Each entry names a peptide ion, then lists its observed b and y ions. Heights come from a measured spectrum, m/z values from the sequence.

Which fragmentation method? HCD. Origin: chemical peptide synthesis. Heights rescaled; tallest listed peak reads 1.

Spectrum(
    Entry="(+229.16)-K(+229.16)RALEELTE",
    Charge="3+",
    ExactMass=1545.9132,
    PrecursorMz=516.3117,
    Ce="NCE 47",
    m_z=[148.060,249.108,294.218,372.268,407.787,464.329,528.850,587.428,593.371],
    y=[0.95,0.33,0.17,0.14,0.11,0.18,1.00,0.08,0.53],
    ann=["y1","y2","b1++","b2++","b3++","b4++","b5++","b1","b6++"]
)

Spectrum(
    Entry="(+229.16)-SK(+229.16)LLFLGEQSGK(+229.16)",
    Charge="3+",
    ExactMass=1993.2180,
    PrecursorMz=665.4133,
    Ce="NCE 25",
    m_z=[260.668,317.202,324.698,337.734,376.276,389.219,394.276,417.730,433.297,450.818,474.272,520.329,524.352,547.806,580.894,609.405,648.388,673.926,737.955,777.430,781.471,787.544,809.982,834.452,839.519,900.628,947.536,1047.697,1094.604,1160.781,1207.688,1217.802,1320.772,1346.845],
    y=[0.01,0.02,0.06,0.04,0.05,0.02,0.09,0.03,0.33,0.34,0.08,0.53,0.54,0.04,1.00,0.27,0.39,0.74,0.75,0.12,0.43,0.02,0.07,0.64,0.02,0.06,0.22,0.07,0.14,0.06,0.03,0.03,0.02,0.05],
    ann=["y3++","b1","y4++","b2++","y1","y5++","b3++","y6++","y2","b4++","y7++","y3","b5++","y8++","b6++","b7++","y4","b8++","b9++","y5","b10++","b3","b11++","y6","y11++","b4","y7","b5","y8","b6","y9","b7","y10","b8"]
)

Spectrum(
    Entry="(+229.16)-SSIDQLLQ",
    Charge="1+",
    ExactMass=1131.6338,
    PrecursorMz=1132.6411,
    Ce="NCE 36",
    m_z=[317.202,404.234,517.318,632.345,760.404,873.488,986.572],
    y=[0.12,0.27,0.12,1.00,0.72,0.32,0.11],
    ann=["b1","b2","b3","b4","b5","b6","b7"]
)

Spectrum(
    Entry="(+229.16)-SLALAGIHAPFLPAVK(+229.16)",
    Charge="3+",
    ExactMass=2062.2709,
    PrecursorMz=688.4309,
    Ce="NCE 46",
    m_z=[317.202,322.221,376.276,430.286,475.344,496.808,501.323,532.327,546.381,614.407,643.434,685.445,742.466,756.518,855.550,903.586,992.609,1000.639],
    y=[0.09,0.02,0.30,0.15,0.18,0.07,0.44,0.02,0.11,0.40,0.51,0.31,1.00,0.05,0.28,0.01,0.01,0.03],
    ann=["b1","y4++","y1","b2","y2","b8++","b3","b9++","y3","b4","y4","b5","b6","y5","b7","y6","b8","y7"]
)

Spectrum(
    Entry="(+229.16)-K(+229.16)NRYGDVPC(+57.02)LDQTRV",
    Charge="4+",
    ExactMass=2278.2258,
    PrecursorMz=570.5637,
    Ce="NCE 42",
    m_z=[274.187,375.235,398.233,429.290,431.256,463.607,494.748,503.294,539.332,596.846,618.321,646.380,694.906,731.405,774.922,891.435,988.488,1087.556],
    y=[0.02,0.04,0.83,0.02,0.05,0.07,0.01,0.20,0.03,1.00,0.20,0.13,0.02,0.12,0.02,0.10,0.05,0.01],
    ann=["y2","y3","b6+++","b3++","b7+++","b8+++","y8++","y4","b5++","b6++","y5","b7++","b8++","y6","b9++","y7","y8","y9"]
)

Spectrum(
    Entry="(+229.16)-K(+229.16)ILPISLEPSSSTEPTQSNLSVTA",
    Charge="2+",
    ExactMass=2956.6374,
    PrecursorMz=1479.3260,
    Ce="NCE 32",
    m_z=[191.103,587.428,604.330,700.512,813.596,819.421,856.024,906.548,910.649,971.069,1017.521,1019.595,1023.733,1070.119,1110.765,1134.149,1146.564,1177.665,1223.849,1234.686,1291.228,1334.744,1352.892,1384.278,1434.802,1449.944,1536.977,1624.009,1711.041,1812.088,1941.131],
    y=[0.04,0.29,0.01,0.36,1.00,0.02,0.03,0.04,0.03,0.33,0.28,0.03,0.40,0.06,0.16,0.12,0.02,0.08,0.26,0.16,0.20,0.07,0.92,0.03,0.01,0.02,0.05,0.04,0.02,0.03,0.12],
    ann=["y2","b1","y6","b2","b3","y8","b12++","b13++","b4","b14++","y10","b15++","b5","b16++","b6","b17++","y11","b18++","b7","b19++","b20++","b21++","b8","b22++","b23++","b9","b10","b11","b12","b13","b14"]
)

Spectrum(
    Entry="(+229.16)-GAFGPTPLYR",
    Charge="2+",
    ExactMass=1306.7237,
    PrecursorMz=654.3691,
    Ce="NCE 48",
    m_z=[175.119,287.192,325.187,338.182,358.229,451.266,505.297,548.319,562.319,649.367,659.371,746.420,760.419,803.441,950.509,1021.547,1133.619],
    y=[0.82,0.47,0.06,0.14,0.68,0.02,0.45,0.20,1.00,0.01,0.05,0.03,0.23,0.05,0.02,0.01,0.02],
    ann=["y1","b1","y5++","y2","b2","y3","b3","y4","b4","y5","b5","y6","b6","y7","y8","y9","b9"]
)

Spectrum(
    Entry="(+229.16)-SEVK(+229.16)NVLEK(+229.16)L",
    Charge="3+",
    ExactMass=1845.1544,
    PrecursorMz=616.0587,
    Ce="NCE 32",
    m_z=[317.202,446.245,451.789,489.360,508.811,545.313,558.345,614.887,618.402,651.431,679.408,700.966,731.486,765.487,830.555,944.598],
    y=[0.10,0.22,0.25,0.30,0.45,0.08,1.00,0.64,0.37,0.20,0.49,0.35,0.46,0.14,0.07,0.09],
    ann=["b1","b2","b4++","y2","b5++","b3","b6++","b7++","y3","y7++","b8++","y8++","y4","y9++","y5","y6"]
)

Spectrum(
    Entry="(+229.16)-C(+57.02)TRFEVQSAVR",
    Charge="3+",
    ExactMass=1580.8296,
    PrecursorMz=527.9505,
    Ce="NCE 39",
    m_z=[175.119,274.187,324.178,390.201,397.713,432.257,462.234,491.249,511.768,546.301,560.315,575.797,596.825,619.313,654.832,659.383,704.366,788.426,935.495],
    y=[1.00,0.04,0.17,0.09,0.04,0.26,0.26,0.09,0.17,0.04,0.30,0.22,0.09,0.57,0.43,0.26,0.17,0.09,0.09],
    ann=["y1","y2","b3++","b1","b4++","y4","b5++","b2","b6++","y9++","y5","b7++","y10++","b8++","b9++","y6","b10++","y7","y8"]
)

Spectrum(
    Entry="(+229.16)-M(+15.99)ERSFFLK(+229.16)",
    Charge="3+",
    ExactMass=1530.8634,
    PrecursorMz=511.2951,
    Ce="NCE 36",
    m_z=[245.184,318.718,331.678,375.194,376.276,377.206,448.729,489.360,513.819,522.263,578.340,636.428,783.497,870.529],
    y=[0.04,0.03,0.08,0.02,1.00,0.04,0.02,0.95,0.25,0.02,0.47,0.51,0.21,0.20],
    ann=["y2++","y3++","b3++","b4++","y1","b1","b5++","y2","y6++","b6++","y7++","y3","y4","y5"]
)

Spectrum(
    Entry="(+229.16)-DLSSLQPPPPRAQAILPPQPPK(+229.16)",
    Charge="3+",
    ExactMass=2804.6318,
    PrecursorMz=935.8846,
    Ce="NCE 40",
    m_z=[285.694,345.197,376.276,446.776,458.281,473.328,545.313,570.381,632.345,698.440,709.404,745.429,795.493,808.952,844.470,870.030,873.488,892.545,901.012,918.557,957.554,967.083,970.541,1005.629,1006.081,1067.593],
    y=[0.04,0.37,0.73,0.07,0.19,0.40,0.23,1.00,0.40,0.05,0.06,0.33,0.09,0.05,0.28,0.04,0.68,0.29,0.27,0.07,0.21,0.11,0.04,0.02,0.03,0.02],
    ann=["y3++","b1","y1","y6++","b2","y2","b3","y3","b4","y4","b11++","b5","y5","b13++","b14++","y14++","b6","y6","b15++","y15++","b16++","y16++","b7","y7","b17++","b8"]
)

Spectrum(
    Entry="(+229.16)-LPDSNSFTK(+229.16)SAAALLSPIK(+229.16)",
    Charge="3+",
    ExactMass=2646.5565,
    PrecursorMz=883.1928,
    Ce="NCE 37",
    m_z=[293.710,343.254,376.276,489.360,555.334,586.413,642.366,673.445,724.911,756.409,768.427,779.011,786.529,803.946,829.534,839.464,843.441,874.983,899.613,903.069,931.525,946.585,970.650,988.067,990.509,1003.606,1031.583,1041.687,1047.122,1091.557,1112.724,1153.162,1199.756],
    y=[0.02,1.00,0.54,0.04,0.31,0.76,0.02,0.54,0.11,0.03,0.12,0.05,0.24,0.18,0.05,0.31,0.03,0.45,0.12,0.03,0.30,0.01,0.11,0.15,0.02,0.02,0.11,0.07,0.16,0.02,0.04,0.38,0.05],
    ann=["y3++","b1","y1","y2","b3","y3","b4","y4","b9++","b5","b10++","y11++","y5","b11++","y12++","b12++","b6","b13++","y6","y13++","b14++","y14++","y7","b15++","b7","y15++","b16++","y8","y16++","b8","y9","y18++","y10"]
)